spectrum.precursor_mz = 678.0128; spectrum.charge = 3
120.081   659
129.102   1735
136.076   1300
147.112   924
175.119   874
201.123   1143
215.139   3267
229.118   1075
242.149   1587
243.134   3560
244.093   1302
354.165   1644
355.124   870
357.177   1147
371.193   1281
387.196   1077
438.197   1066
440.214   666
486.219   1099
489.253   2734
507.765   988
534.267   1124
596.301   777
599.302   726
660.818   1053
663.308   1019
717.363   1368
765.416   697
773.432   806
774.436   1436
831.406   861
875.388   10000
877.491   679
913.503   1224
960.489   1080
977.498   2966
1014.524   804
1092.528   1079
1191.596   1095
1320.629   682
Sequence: IEQDIIEVDPDTKEM[Oxidation]LK [0.99]
Mods: oxidation on M15 | Formula: C87H146N20O33S | Calculated monoisotopic mass: 2031.0082 Da | Mass error: +4.1 ppm | Intensity explained: 56% | Cleavages seen: 10 of 16 | Observed mass: 2031.017 Da | Peptide ends: one end was not made by the enzyme
Peak assignments:
120.081   659 "?"
129.102   1735 "y1-H2O"
136.076   1300 "?"
147.112   924 "y1"
175.119   874 "?"
201.123   1143 "int DI-CO"
215.139   3267 "a2"
229.118   1075 "int DI"
242.149   1587 "?"
243.134   3560 "b2"
244.093   1302 "int QD"
354.165   1644 "b3-NH3"
355.124   870 "?"
357.177   1147 "int QDI"
371.193   1281 "b3"
387.196   1077 "?"
438.197   1066 "?"
440.214   666 "?"
486.219   1099 "b4"
489.253   2734 "y8++"
507.765   988 "?"
534.267   1124 "?"
596.301   777 "y10++"
599.302   726 "b5"
660.818   1053 "y11++"
663.308   1019 "?"
717.363   1368 "y12++"
765.416   697 "y6"
773.432   806 "?"
774.436   1436 "?"
831.406   861 "y14++"
875.388   10000 "?"
877.491   679 "?"
913.503   1224 "y8-CH4SO"
960.489   1080 "?"
977.498   2966 "y8"
1014.524   804 "?"
1092.528   1079 "y9"
1191.596   1095 "y10"
1320.629   682 "y11"

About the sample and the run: Proteolysis was carried out with trypsin. Acquired with HCD fragmentation.